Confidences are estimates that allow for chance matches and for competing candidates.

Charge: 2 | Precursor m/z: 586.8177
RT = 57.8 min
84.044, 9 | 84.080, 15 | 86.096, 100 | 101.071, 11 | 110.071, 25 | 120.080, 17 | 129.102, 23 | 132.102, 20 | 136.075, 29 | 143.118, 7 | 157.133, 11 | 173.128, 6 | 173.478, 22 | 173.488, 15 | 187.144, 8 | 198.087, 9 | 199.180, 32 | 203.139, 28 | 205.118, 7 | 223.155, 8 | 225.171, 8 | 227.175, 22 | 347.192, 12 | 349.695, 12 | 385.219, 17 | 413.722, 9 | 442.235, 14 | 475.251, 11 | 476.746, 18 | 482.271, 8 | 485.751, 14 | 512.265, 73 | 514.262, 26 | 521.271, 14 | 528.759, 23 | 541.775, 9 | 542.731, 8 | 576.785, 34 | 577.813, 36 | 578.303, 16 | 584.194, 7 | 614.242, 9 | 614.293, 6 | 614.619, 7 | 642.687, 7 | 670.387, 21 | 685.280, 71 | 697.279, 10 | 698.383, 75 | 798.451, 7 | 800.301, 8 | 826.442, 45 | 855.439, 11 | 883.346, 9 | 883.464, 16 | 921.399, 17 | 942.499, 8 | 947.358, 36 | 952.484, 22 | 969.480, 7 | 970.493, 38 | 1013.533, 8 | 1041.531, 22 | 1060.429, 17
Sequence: RLDEALQGSAL (confidence 99%)
Modified residues: none | Chemical formula: C49H85N15O18 | Calculated mass: 1171.6197 Da | Precursor error: +1.0 ppm | Share of listed intensity explained: 55% | Backbone bonds with an ion: 7 of 10 | Protein match: Coiled-coil domain-containing protein 142 (CCDC142, Q17RM4) | Organism: Homo sapiens | Measured neutral mass: 1171.621 Da | Residues the ladder does not order: R1-D3, A5-L6
Peaks accounted for: {"immonium L/I": 86.096, "b6": 698.383, "b10-18^2+": 512.265, "b7": 826.442, "b9": 970.493, "prec-18^2+": 577.813, "y2": 203.139, "b4": 514.262, "b9-18": 952.484, "b10": 1041.531, "a6": 670.387, "y1": 132.102, "b9-18^2+": 476.746, "b3": 385.219, "prec-17^2+": 578.303, "b8": 883.464, "b10^2+": 521.271, "b8^2+": 442.235, "b9^2+": 485.751, "y4": 347.192, "b6^2+": 349.695, "y5": 475.251, "immonium Q": 101.071, "immonium E-18": 84.044, "b7^2+": 413.722, "a9": 942.499, "a10": 1013.533, "a7": 798.451}

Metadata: Sample species: Homo sapiens. Sample details: run type: fraction series; strain: SK-N-MC expressing HLA-A*02:01; material: cells; health: Ewing sarcoma; treatment: interferon gamma; dose: 100 IU/mL; time: 24 h; extract: HLA class I peptides (bb7.2 immunoprecipitation); fraction: 8. Enzyme: none (no digestion step). Fragment spectra were generated by HCD and measured on Orbitrap Fusion.